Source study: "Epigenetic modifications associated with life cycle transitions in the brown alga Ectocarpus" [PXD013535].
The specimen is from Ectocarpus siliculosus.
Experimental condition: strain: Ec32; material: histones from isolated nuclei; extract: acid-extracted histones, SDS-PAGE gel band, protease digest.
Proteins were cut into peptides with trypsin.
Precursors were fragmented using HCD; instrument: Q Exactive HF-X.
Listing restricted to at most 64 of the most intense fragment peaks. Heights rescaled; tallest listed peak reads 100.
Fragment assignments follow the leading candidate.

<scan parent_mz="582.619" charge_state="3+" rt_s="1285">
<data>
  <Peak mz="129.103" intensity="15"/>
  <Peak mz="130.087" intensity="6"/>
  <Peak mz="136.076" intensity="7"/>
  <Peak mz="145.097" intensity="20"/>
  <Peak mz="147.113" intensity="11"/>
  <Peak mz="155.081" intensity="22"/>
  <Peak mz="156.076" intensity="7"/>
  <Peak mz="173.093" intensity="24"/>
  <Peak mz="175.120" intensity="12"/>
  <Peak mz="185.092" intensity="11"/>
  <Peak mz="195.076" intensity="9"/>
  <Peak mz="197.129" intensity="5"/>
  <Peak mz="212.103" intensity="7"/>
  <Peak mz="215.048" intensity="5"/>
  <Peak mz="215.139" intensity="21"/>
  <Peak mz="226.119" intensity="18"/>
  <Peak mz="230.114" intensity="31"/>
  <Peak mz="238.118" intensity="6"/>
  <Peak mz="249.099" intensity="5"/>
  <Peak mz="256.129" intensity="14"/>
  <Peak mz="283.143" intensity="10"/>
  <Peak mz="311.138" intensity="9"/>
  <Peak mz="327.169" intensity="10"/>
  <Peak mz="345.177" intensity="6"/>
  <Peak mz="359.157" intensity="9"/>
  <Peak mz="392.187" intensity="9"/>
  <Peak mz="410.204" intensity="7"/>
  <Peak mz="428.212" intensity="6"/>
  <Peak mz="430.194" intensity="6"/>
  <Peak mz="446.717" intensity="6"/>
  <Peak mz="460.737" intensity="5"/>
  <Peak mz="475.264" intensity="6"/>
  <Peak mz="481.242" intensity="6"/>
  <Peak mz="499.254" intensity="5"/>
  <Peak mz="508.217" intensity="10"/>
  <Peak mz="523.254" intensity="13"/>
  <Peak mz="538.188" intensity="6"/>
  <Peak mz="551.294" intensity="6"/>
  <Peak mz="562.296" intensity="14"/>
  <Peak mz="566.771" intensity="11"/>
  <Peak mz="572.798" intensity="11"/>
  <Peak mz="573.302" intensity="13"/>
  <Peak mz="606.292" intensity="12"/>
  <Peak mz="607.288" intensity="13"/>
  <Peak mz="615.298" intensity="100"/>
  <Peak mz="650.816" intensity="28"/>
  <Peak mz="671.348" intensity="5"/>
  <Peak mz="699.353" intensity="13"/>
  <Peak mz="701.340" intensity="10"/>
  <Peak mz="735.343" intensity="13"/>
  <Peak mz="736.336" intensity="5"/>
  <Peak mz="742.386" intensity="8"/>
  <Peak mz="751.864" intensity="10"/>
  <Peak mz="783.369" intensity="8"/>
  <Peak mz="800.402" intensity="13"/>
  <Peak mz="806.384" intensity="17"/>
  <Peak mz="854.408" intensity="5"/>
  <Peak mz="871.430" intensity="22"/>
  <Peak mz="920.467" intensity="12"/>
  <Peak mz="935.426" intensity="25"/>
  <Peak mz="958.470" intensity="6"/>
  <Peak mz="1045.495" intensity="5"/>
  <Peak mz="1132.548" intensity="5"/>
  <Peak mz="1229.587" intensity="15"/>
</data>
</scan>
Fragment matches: 145.097 -> a2, 155.081 -> b2-H2O, 173.093 -> b2, 175.120 -> y1, 185.092 -> internal PS, 226.119 -> b3-H2O, 238.118 -> internal APS-H2O, 256.129 -> internal APS, 327.169 -> b4-H2O, 345.177 -> b4, 392.187 -> y8-NH3++, 428.212 -> b5-H2O, 475.264 -> y5, 499.254 -> b6-H2O, 523.254 -> y11++, 562.296 -> y6, 566.771 -> y12++, 606.292 -> y13-H2O++, 615.298 -> y13++, 650.816 -> y14++, 699.353 -> y7, 701.340 -> b8, 751.864 -> y16++, 783.369 -> y8-NH3, 800.402 -> y8, 854.408 -> y9-NH3, 871.430 -> y9, 958.470 -> y10, 1045.495 -> y11, 1132.548 -> y12, 1229.587 -> y13
Best candidate: ATATTAPSSSATHSAASAR (near certain, 99%)
Formula: C69H116N24O29
Calculated mass: 1744.8340 Da
Intensity explained: 58%
Order not fixed by the main ion series: A1-T2, A15-A18
Likely interfering peptide: TQEAQVDM(ox)AR, 2+, precursor 582.77. Ions: 230.114 -> b2, 359.157 -> b3, 430.194 -> b4, 508.217 -> y4, 607.288 -> y5, 735.343 -> y6, 806.384 -> y7, 935.426 -> y8